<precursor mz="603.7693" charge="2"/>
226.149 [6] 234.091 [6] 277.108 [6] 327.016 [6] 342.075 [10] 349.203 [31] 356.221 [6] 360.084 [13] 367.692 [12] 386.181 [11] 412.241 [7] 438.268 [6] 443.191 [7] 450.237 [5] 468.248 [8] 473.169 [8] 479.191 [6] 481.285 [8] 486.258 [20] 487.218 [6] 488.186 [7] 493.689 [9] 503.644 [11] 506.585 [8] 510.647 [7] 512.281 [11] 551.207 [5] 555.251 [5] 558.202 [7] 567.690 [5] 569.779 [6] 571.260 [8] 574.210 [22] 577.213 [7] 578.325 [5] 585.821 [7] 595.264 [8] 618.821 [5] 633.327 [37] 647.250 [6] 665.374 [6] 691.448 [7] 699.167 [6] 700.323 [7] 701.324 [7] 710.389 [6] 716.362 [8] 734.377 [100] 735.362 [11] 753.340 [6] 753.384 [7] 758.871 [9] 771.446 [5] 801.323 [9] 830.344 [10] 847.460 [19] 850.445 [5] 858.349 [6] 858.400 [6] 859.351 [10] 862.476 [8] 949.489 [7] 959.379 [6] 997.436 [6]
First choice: C(+39.99)SEITFHTTK
Match confidence: 70%
Other contenders: another sequence or form (confidence 30%)
Assignments: 734.377 [y6], 633.327 [y5], 349.203 [y3], 574.210 [b5], 486.258 [y4], 847.460 [y7], 360.084 [b3], 367.692 [y6(2+)], 386.181 [int. TFH], 342.075 [b3-18], 830.344 [a7], 468.248 [y4-18], 473.169 [b4], 716.362 [y6-18], 595.264 [p-17(2+)], 858.349 [b7], 959.379 [b8]

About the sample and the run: The sample: organism: Macaca fascicularis; material: sperm. Digested with trypsin. Mass spectrometer: timsTOF Pro.